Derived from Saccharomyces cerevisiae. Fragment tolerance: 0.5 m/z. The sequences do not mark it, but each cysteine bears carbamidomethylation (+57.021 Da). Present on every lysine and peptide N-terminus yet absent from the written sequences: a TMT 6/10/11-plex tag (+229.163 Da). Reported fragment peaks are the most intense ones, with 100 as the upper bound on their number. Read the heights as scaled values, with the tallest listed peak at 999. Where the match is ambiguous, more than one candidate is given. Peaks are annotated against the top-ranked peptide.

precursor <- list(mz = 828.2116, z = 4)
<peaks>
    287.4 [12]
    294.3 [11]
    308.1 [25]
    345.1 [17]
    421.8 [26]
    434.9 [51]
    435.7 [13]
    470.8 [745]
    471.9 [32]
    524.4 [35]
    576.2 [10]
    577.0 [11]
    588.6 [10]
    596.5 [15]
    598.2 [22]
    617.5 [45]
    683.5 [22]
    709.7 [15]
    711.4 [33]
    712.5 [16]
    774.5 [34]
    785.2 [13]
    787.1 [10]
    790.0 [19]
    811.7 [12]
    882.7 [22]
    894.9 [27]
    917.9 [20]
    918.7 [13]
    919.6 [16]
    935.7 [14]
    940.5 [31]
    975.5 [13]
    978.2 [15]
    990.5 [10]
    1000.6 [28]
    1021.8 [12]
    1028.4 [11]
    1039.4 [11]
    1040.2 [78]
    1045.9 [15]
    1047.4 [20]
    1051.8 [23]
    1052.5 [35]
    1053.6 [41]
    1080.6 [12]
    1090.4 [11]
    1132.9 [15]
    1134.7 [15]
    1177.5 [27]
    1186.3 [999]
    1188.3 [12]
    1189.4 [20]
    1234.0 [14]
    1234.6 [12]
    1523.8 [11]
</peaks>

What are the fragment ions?
308.1	b4^2
470.8	b7^2
524.4	y7^2
598.2	b4-NH3
617.5	y9^2
711.4	b5-NH3
712.5	b5-NH3 isotope
882.7	b14^2
894.9	y14^2
917.9	b15^2
940.5	b7
1000.6	y16^2
1047.4	y7

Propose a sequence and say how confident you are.
DGGRIPDPLCVIQIALEGEISKESVR (confidence 99%)

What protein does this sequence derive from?
RNA cytidine acetyltransferase (KRE33, P53914), residues 575 to 600.

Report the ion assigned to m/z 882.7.
m/z 882.7: b14^2, the first 14 residues (DGGRIPDPLCVIQI), charge 2+.

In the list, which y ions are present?
y7, y9, y14 and y16.